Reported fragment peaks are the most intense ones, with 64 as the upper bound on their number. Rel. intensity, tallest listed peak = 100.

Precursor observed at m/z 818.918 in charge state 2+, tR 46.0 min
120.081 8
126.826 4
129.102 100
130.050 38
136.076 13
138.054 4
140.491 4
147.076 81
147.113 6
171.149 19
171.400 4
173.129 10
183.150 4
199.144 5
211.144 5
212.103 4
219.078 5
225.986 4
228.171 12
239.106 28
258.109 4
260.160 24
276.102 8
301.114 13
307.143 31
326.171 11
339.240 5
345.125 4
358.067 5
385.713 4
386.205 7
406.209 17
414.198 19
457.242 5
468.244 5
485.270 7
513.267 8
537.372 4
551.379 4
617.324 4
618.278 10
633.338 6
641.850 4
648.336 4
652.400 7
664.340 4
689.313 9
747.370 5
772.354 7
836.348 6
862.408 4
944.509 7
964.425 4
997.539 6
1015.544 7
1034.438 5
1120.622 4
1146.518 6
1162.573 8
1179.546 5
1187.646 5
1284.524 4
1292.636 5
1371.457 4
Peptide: VVKPLDYEAM[Oxidation]QSLQ
Chance of being right: 0.99
Formula: C72H117N17O24S; Monoisotopic mass: 1635.8178 Da; Cleavages seen: 8 of 13; Organism: Homo sapiens; Observed mass: 1635.821 Da; Specificity: one end was not made by the enzyme; Residues the ladder does not order: K3-L5, Y7-E8, Q11-S12
Fragment ions: y1-NH3 = 130.050, imm(Y) = 136.076, y1 = 147.076, a2 = 171.149, b2 = 199.144, y2 = 260.160, internal PLD = 326.171, internal KPL = 339.240, y4-H2O = 457.242, b5 = 537.372, internal PLDYE = 618.278, b6 = 652.400, internal PLDYEA = 689.313, b8 = 944.509, b9-H2O = 997.539, b9 = 1015.544, b10 = 1162.573

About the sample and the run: Taxonomy: Homo sapiens. Recorded for this sample: strain: SMS-CTR; material: rhabdomyosarcoma cell line; genotype: HRAS Q61K mutant; extract: multiplexed kinase inhibitor bead enrichment. Cleavage enzyme: trypsin. Which instrument and fragmentation? Q Exactive HF and HCD.